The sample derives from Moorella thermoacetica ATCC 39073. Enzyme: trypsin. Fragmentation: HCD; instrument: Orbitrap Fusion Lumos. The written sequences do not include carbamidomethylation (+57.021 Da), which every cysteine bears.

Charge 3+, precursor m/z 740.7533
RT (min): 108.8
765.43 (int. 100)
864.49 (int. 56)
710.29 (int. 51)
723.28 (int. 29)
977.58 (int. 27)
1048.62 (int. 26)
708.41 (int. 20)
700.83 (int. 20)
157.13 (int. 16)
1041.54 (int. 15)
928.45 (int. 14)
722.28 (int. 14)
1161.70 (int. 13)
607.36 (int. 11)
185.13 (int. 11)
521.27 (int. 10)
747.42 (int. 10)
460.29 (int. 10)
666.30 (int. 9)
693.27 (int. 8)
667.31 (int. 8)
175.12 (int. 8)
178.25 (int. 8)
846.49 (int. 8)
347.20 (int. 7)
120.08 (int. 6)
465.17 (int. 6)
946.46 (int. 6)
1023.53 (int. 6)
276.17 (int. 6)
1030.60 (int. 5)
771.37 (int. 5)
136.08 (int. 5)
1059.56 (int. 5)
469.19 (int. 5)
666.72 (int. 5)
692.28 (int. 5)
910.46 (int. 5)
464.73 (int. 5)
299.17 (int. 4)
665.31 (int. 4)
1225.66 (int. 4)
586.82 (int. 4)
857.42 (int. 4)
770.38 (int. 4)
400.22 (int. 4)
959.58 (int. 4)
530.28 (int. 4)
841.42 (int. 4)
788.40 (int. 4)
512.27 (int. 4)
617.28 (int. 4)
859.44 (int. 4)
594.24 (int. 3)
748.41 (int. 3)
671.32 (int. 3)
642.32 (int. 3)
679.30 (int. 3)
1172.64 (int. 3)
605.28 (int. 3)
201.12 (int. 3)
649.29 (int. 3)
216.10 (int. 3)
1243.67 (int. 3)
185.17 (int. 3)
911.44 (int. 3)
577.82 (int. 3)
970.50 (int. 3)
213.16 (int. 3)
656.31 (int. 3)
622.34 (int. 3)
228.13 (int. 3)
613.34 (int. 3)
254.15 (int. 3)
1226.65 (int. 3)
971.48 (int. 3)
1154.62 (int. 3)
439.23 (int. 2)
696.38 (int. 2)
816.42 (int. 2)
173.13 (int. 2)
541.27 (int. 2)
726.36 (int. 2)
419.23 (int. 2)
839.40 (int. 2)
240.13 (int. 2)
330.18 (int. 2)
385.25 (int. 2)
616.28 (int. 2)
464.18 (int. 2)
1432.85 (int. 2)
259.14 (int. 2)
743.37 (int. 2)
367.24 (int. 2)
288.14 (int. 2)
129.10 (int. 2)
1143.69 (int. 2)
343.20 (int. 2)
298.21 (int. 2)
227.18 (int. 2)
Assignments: 175.12 is y(1) +R; 276.17 is y(2) +T; 347.20 is y(3) +A; 460.29 is y(4) +L; 607.36 is y(5) +F; 708.41 is y(6) +T; 765.43 is y(7) +G; 864.49 is y(8) +V; 977.58 is y(9) +I; 1048.62 is y(10) +A; 1161.70 is y(11) +L; 1432.85 is y(14) +ASI; 185.13 is b(2) +AL; 299.17 is b(3) +N; 400.22 is b(4) +T; 788.40 is b(8); 859.44 is b(9) +A; 946.46 is b(10) +S; 1059.56 is b(11) +I; 1172.64 is b(12) +L; 1243.67 is b(13) +A; 259.14 is y(2)-NH3; 330.18 is y(3)-NH3; 747.42 is y(7)-H2O; 846.49 is y(8)-H2O; 1030.60 is y(10)-H2O; 1143.69 is y(11)-H2O; 439.23 is b(5)-H2O; 671.32 is b(7)-H2O; 770.38 is b(8)-H2O; 771.37 is b(8)-NH3; 841.42 is b(9)-H2O; 928.45 is b(10)-H2O; 1041.54 is b(11)-H2O; 1154.62 is b(12)-H2O; 1225.66 is b(13)-H2O; 1226.65 is b(13)-NH3; 157.13 is a(2); 173.13 is SI-CO internal; 185.17 is IV-CO internal; 201.12 is SI internal; 213.16 is IV internal; 216.10 is NT internal; 227.18 is IL internal; 228.13 is LN internal; 298.21 is ILA internal; 385.25 is ASIL internal; 419.23 is GTFL internal; 120.08 is imm(F)
Interpretation: ALNTGTMVASILAIVGTFLATR
Reliability: 0.99
Error: +1.5 ppm | From protein: Putative K(+)-stimulated pyrophosphate-energized sodium pump 1 (hppA1, Q2RIS7) | Residues: 283-304 | Species: Moorella thermoacetica | Precursor neutral mass: 2219.238 Da | Residues whose order the peaks leave open: A1-L2, G5-V8